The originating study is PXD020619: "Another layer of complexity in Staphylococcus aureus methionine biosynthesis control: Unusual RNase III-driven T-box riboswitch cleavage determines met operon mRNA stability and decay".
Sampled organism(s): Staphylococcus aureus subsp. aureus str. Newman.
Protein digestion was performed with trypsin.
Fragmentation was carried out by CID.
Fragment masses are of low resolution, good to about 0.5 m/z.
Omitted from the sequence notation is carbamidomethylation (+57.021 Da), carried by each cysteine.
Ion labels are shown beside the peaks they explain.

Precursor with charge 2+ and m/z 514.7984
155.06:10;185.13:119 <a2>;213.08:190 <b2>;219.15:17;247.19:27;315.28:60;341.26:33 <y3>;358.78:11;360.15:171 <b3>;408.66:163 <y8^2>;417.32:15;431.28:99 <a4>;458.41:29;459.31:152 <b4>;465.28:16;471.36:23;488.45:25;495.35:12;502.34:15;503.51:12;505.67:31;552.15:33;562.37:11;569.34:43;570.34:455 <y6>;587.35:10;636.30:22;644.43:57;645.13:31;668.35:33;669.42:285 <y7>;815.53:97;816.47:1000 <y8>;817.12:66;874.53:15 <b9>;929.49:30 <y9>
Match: VLFVGGDSVK[+8.0142] (confidence 99%)
Modified residues: a heavy SILAC label on K10; Formula: C41[13C]6H77N9[15N]2O14; Error: +2.8 ppm; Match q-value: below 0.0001; Protein match: Large ribosomal subunit protein bL21 (rplU, A6QHI9); Organism: Staphylococcus aureus